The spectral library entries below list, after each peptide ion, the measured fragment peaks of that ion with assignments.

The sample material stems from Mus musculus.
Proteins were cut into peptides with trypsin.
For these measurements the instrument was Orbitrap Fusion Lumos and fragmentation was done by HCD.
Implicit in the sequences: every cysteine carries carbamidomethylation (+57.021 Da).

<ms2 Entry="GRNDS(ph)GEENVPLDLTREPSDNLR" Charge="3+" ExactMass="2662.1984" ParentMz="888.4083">
<mzs>167.081 169.097 169.133 171.076 175.119 197.102 197.128 214.128 215.139 226.154 228.135 251.104 258.108 297.165 300.118 313.185 318.129 340.132 342.131 368.128 402.245 443.196 512.219 600.819 674.340 698.284 701.356 705.350 759.353 763.400 763.903 816.389 827.321 831.394 839.913 844.405 849.738 855.747 861.444 861.751 870.455 882.722 941.360 962.456 1027.506 1050.501 1051.020 1061.522 1062.010 1062.515 1082.498 1091.495 1099.028 1176.538 1197.584 1198.559 1222.526 1257.631 1275.617 1298.630 1304.094 1365.614 1508.760 1509.738</mzs>
<intensities>5 4 4 17 13 4 7 4 7 4 4 4 5 4 12 4 5 25 5 7 18 11 10 21 5 4 9 4 4 7 11 5 5 9 4 5 11 100 4 14 6 6 5 10 10 6 5 9 5 10 12 7 9 5 7 5 5 7 6 6 5 6 4 5</intensities>
<assignment>"" "" "int(VP-CO)" "" "y1" "b2-NH3" "int(VP)" "b2" "int(LT)" "" "int(NL)" "" "" "" "int(PSD)" "" "" "" "" "" "y3" "b4" "b5-H3PO4" "y10^2" "" "b7-H3PO4" "y6" "" "" "y13^2" "y13^2+i" "" "b8-H3PO4" "" "" "" "" "precursor-H3PO4^3" "y15-NH3^2" "" "" "precursor-NH3^3" "b9-H3PO4" "" "y18^2" "" "" "" "y19-H3PO4^2" "y19-H3PO4^2+i" "b20-H3PO4^2" "" "" "" "" "" "" "" "" "y11-NH3" "" "" "y13-NH3" ""</assignment>
</ms2>
P(correct): 99%